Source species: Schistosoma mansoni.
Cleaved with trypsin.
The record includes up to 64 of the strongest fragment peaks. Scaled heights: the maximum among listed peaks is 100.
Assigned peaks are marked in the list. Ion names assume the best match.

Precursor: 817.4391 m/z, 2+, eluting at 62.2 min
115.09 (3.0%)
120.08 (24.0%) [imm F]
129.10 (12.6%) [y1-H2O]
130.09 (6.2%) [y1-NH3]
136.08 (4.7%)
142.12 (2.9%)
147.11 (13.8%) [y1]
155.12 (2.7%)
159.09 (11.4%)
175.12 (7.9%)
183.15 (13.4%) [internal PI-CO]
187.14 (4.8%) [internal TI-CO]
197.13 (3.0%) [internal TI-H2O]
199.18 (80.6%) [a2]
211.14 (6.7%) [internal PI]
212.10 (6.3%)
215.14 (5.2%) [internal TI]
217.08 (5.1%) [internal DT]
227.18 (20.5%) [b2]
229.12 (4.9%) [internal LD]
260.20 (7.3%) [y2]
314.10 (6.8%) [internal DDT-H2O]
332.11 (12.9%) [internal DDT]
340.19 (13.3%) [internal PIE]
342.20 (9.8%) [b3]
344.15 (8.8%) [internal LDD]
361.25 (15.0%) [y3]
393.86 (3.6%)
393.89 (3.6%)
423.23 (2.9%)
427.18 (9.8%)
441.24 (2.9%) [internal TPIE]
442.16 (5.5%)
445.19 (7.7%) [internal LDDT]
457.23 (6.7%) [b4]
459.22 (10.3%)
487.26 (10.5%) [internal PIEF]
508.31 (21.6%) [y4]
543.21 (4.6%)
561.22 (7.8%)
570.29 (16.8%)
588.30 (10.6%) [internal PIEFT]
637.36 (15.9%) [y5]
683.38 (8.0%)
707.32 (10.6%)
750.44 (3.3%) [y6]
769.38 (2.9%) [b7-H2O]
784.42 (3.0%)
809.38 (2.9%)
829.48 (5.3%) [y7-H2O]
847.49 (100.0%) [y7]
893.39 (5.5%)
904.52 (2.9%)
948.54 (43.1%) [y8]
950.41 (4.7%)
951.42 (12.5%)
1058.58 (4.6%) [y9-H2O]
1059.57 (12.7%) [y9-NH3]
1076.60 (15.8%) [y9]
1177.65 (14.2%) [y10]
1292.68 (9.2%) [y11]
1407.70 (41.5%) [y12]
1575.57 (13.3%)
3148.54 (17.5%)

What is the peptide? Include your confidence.
LLDDTQTPIEFTIK
Assignment confidence: 99%
Other candidates: none found

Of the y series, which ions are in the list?
y1, y2, y3, y4, y5, y6, y7, y8, y9, y10, y11 and y12.